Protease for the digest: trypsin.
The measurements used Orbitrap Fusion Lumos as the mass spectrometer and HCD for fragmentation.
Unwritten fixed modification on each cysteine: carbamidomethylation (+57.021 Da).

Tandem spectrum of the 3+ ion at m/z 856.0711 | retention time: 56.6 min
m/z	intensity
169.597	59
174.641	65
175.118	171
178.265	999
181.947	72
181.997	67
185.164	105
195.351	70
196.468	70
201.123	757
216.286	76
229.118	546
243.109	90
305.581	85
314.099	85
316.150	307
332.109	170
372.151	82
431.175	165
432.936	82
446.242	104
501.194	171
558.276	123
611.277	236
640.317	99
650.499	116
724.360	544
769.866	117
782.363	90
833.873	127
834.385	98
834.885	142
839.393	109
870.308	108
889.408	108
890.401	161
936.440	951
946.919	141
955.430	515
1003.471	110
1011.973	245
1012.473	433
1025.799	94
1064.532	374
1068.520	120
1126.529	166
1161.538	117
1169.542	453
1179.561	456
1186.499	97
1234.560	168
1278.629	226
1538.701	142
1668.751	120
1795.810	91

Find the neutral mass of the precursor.
Subtract 1.00728 from the m/z and multiply the result by 3: 2565.191 Da.

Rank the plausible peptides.
#1 VESDLLNQEEMVDKPDIGSYER (confidence 0.99)

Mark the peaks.
y1+ = 175.118, a2+ = 201.123, b2+ = 229.118, internal-NQ = 243.109, internal-ESD-H2O = 314.099, b3+ = 316.150, internal-ESD = 332.109, internal-NQE = 372.151, b4+ = 431.175, internal-NQEE = 501.194, y5+ = 611.277, y6+ = 724.360, y13++ = 769.866, y14++ = 834.385, y14++ isotope = 834.885, y7+ = 839.393, y15-H2O++ = 889.408, y8+ = 936.440, y16-NH3++ = 946.919, y16++ = 955.430, y17++ = 1011.973, y17++ isotope = 1012.473, y9+ = 1064.532, y18++ = 1068.520, y20++ = 1169.542, y10+ = 1179.561, y11+ = 1278.629, y13+ = 1538.701, y15+ = 1795.810

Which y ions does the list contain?
y1, y5, y6, y7, y8, y9, y10, y11, y13, y14, y15, y16, y17, y18 and y20.